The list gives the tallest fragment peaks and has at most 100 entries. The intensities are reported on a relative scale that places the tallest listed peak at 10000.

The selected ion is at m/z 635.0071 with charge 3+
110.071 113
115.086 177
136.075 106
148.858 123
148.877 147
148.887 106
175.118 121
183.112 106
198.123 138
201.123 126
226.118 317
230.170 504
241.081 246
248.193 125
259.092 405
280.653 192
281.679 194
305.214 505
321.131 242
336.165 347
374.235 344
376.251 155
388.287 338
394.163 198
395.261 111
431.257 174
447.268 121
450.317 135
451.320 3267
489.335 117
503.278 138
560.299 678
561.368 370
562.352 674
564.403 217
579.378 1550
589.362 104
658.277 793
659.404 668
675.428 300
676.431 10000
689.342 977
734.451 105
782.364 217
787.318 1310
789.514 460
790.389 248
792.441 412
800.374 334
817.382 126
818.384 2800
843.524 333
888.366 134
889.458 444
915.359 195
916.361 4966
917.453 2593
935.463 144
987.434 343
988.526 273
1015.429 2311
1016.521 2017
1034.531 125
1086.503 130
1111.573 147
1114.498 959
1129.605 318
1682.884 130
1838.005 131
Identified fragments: y1 = 451.320; y2 = 579.378; y3 = 676.431; y4 = 789.514; y4^2+ = 395.261; b3 = 658.277; b4 = 787.318; b5 = 916.361; b6 = 1015.429; b7 = 1114.498; y2-18 = 561.368; y2-17 = 562.352; y2-17^2+ = 281.679; y3-17 = 659.404; b2-98 = 431.257; b3-98 = 560.299; b4-98 = 689.342; b5-98 = 818.384; b6-98 = 917.453; b7-98 = 1016.521; b8-98 = 1129.605; a5 = 888.366; a6 = 987.434; a7 = 1086.503; PQ-28 internal = 198.123; PQ internal = 226.118; EE-18 internal = 241.081; EE internal = 259.092; whole tag = 305.214
Putative IDs: {"[+304.2071]-S[+79.9663]GEEEVVIPQK[+304.2071]": 0.99}
Elemental formula: C68[13C]14H138N15[15N]4O29P
Precursor mass error: -0.1 ppm
Matched intensity: 83%
Backbone bonds with an ion: 8 of 10
Source protein: Nucleolin (Ncl, P09405)
Residues: 41-51
Measured neutral mass: 1901.999 Da
Termini: one end was not made by the enzyme
Order taken from the database: S1-E3

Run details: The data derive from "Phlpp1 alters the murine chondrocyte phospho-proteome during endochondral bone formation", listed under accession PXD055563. The sample was prepared from Mus musculus. Recorded for this sample: material: chondrocytes; extract: phosphopeptide enriched (Fe-NTA); fraction: 12. The proteins underwent trypsin digestion. The instrument was Orbitrap Fusion Lumos.